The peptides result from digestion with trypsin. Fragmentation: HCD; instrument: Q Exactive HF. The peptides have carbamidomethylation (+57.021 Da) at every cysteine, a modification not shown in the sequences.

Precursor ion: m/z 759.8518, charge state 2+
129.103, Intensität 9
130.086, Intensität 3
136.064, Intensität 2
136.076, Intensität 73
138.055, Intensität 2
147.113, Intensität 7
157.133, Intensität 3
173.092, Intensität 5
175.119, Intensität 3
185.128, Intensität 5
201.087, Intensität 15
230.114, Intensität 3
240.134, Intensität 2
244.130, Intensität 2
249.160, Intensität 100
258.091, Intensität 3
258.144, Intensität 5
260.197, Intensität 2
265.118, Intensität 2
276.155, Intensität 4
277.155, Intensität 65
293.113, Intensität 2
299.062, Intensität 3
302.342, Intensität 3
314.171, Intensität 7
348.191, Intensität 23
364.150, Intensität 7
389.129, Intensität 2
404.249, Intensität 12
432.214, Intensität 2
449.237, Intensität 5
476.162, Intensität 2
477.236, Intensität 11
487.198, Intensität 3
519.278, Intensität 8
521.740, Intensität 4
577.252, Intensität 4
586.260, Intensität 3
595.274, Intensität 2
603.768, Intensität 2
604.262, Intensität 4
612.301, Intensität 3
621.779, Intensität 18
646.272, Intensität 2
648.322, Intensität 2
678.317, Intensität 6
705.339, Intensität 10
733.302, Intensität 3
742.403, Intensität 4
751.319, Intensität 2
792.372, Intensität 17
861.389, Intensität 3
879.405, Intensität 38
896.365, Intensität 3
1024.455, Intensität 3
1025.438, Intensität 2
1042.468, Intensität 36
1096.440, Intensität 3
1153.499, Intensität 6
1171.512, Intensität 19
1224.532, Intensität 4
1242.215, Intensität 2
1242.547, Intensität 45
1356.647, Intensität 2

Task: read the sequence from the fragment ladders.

Precursor neutral mass is 1517.689 Da (m/z 759.8518, charge state 2+).

Take water plus a proton (19.018) as the start and read the y series from the C-terminus:
y1 147.113: +128.095 = K
y2 276.155: +129.042 = E
y3 404.249: +128.094 = K
y4 519.278: +115.029 = D
y5 648.322: +129.044 = E
y6 705.339: +57.017 = G
y7 792.372: +87.033 = S
y8 879.405: +87.033 = S
y9 1042.468: +163.063 = Y
y10 1171.512: +129.044 = E
y11 1242.547: +71.035 = A
From the final y ion to the full peptide (MH+): 276.15 = a gap that could be L/I + Y

b ladder from the N-terminus, baseline proton = 1.007:
b2 277.155: +276.148 = a gap that could be L/I + Y
b3 348.191: +71.036 = A
b4 477.236: +129.045 = E

Combined: [gap 276.148]AEYSSGEDKEK. These steps give only the mass of each gap.

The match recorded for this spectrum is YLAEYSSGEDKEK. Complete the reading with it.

YL weighs 276.147, for the gap of 276.148.
The whole peptide comes to 1517.689 Da, against 1517.689 measured.

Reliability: 0.99
Matched peaks: 129.10 = y1-18; 130.09 = y1-17; 136.08 = imm. Y; 147.11 = y1; 157.13 = int(LA-28); 173.09 = int(AE-28); 185.13 = int(LA); 201.09 = int(AE); 244.13 = int(DK); 249.16 = a2; 258.14 = y2-18; 265.12 = int(EY-28); 276.16 = y2; 277.16 = b2; 293.11 = int(EY); 314.17 = int(LAE); 348.19 = b3; 364.15 = int(AEY); 389.13 = int(SGED); 404.25 = y3; 449.24 = a4; 477.24 = b4; 519.28 = y4; 521.74 = y9(2+); 577.25 = y10-18(2+); 586.26 = y10(2+); 621.78 = y11(2+); 648.32 = y5; 678.32 = y12(2+); 705.34 = y6; 792.37 = y7; 861.39 = y8-18; 879.41 = y8; 1024.46 = y9-18; 1025.44 = y9-17; 1042.47 = y9; 1153.50 = y10-18; 1171.51 = y10; 1224.53 = y11-18; 1242.55 = y11